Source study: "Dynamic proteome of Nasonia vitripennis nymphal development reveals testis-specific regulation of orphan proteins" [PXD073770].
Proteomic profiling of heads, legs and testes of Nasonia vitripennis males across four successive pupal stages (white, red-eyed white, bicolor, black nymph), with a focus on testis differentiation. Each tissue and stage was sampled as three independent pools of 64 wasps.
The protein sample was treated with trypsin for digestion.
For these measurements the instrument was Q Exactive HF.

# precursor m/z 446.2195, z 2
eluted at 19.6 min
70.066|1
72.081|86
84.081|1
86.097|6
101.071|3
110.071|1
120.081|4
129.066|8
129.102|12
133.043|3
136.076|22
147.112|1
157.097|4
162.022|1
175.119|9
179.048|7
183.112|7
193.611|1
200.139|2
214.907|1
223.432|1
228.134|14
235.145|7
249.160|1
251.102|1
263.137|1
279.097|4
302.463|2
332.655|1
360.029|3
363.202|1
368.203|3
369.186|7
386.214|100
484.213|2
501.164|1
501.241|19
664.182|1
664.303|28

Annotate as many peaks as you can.
Imm-P 70.066, Imm-V 72.081, a2 101.071, b2 129.066, GV-CO internal 129.102, Imm-Y 136.076, GV internal 157.097, y1 175.119, a3 200.139, b3 228.134, VY-CO internal 235.145, YD-CO internal 251.102, VY internal 263.137, YD internal 279.097, y5(2+) 332.655, y3-H2O 368.203, y3-NH3 369.186, y3 386.214, y4-NH3 484.213, y4 501.241, y5 664.303

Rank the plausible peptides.
AGVYDPNR
ID confidence: 99%